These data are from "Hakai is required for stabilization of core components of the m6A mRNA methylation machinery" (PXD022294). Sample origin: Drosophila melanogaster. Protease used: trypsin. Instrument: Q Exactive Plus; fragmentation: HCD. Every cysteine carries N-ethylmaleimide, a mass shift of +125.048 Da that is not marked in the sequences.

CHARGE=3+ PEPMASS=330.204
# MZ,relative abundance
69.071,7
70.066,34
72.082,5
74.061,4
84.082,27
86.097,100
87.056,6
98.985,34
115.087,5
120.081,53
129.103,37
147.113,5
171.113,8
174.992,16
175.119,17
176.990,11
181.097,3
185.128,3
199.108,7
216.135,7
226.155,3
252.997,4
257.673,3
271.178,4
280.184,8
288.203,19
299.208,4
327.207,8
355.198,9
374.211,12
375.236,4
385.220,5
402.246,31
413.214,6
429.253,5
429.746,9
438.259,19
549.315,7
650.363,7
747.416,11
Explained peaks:
175.119 y1+
288.203 y2+
402.246 y3+
549.315 y4+
650.363 y5+
747.416 y6+
374.211 y6++
438.259 y7++
271.178 y2-NH3+
385.220 y3-NH3+
429.253 y7-H2O++
429.746 y7-NH3++
171.113 int. PT-CO
181.097 int. PT-H2O
199.108 int. PT
226.155 int. KP
70.066 P immonium
74.061 T immonium
84.082 K-NH3 immonium
86.097 L/I immonium
87.056 N immonium
120.081 F immonium
Ranking:
#1 IKPTFNIR (99%)
Modifications: none
Calculated mass: 987.5866 Da
Backbone bonds with an ion: 7 of 7
Taxon: Drosophila melanogaster
Precursor neutral mass: 987.590 Da
Order taken from the database: none